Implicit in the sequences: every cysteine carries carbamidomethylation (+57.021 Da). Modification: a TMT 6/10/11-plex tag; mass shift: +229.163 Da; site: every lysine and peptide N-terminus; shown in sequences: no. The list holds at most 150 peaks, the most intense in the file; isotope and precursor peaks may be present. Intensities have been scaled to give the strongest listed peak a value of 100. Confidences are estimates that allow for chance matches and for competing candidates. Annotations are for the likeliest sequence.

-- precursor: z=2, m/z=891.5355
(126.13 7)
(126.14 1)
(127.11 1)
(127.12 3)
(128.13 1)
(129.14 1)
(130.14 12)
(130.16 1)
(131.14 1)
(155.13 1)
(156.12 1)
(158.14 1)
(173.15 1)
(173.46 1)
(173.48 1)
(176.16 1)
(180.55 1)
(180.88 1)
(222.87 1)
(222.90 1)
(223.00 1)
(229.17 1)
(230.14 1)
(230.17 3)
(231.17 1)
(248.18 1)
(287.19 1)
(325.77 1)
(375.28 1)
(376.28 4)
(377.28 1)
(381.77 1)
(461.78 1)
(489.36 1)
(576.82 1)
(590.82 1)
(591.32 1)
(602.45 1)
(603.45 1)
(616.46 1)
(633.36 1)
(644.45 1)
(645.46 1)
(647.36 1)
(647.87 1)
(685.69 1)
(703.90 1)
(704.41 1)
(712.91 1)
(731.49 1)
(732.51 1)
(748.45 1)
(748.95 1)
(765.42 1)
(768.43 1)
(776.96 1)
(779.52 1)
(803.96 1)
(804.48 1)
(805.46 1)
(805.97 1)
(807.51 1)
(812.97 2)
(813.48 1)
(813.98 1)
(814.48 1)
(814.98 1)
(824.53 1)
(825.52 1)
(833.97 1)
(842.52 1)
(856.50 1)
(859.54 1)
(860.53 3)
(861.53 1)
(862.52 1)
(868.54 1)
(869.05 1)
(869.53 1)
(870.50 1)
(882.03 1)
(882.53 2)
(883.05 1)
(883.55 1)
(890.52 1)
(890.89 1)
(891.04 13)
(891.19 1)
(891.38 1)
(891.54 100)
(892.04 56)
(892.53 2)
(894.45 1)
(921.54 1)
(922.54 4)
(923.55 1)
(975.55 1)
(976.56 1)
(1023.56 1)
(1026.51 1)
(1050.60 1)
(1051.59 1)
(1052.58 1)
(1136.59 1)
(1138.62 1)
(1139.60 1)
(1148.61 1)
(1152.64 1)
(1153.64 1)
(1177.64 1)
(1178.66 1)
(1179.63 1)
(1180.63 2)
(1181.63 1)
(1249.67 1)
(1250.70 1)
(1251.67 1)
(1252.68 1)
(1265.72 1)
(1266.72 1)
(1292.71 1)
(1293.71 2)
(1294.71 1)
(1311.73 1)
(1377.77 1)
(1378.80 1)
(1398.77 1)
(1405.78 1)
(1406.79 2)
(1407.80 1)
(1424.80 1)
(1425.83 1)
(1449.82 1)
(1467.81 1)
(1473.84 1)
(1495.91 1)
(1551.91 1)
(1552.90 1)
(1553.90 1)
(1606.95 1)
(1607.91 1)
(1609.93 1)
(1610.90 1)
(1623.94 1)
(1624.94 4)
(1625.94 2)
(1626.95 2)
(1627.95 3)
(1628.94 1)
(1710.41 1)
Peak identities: 376.28 = y1 +K, 489.36 = y2 +I, 602.45 = y3 +L, 731.49 = y4 +E, 860.53 = y5 +E, 975.55 = y6 +D, 1138.62 = y7 +Y, 287.19 = b1 +G, 644.45 = b2 +K, 807.51 = b3 +Y, 922.54 = b4 +D, 461.78 = b4++, 1051.59 = b5 +E, 1180.63 = b6 +E, 590.82 = b6++, 1293.71 = b7 +L, 647.36 = b7++, 1406.79 = b8 +I, 703.90 = b8++, 842.52 = y5-H2O, 616.46 = a2, 779.52 = a3, 1152.64 = a6, 1265.72 = a7, 1378.80 = a8, 882.53 = parent-H2O++, 891.54 = parent++, 230.17 = cleaved tag, 126.13 = reporter, 127.12 = reporter, 128.13 = reporter, 129.14 = reporter, 130.14 = reporter, 131.14 = reporter, 231.17 = cleaved tag M+1, 377.28 = y1 M+1, 591.32 = b6++ M+1, 603.45 = y3 M+1, 647.87 = b7++ M+1, 861.53 = y5 M+1, 892.04 = parent++ M+1, 892.53 = parent++ M+2, 923.55 = b4 M+1, 976.56 = y6 M+1, 1052.58 = b5 M+1, 1153.64 = a6 M+1, 1181.63 = b6 M+1, 1266.72 = a7 M+1, 1294.71 = b7 M+1, 1407.80 = b8 M+1
Likeliest peptide: GKYDEELIK [99%]
Chemical formula: C73[13C]12H139N14[15N]3O23 | Bonds covered: 8 of 8 | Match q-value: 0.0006 | Organism: Chlamydomonas reinhardtii | Neutral mass: 1781.056 Da | Cleavage: one end was not made by the enzyme | Order not shown by the fragments: none

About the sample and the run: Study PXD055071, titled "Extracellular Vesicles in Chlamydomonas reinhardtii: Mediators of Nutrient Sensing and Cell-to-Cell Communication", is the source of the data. The sample comes from Chlamydomonas reinhardtii. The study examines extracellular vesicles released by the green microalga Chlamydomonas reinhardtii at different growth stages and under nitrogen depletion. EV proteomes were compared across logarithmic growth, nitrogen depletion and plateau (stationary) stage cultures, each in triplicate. Recorded for this sample: material: extracellular vesicles from culture medium. The proteins were cleaved with trypsin. These are HCD spectra acquired on Orbitrap Fusion.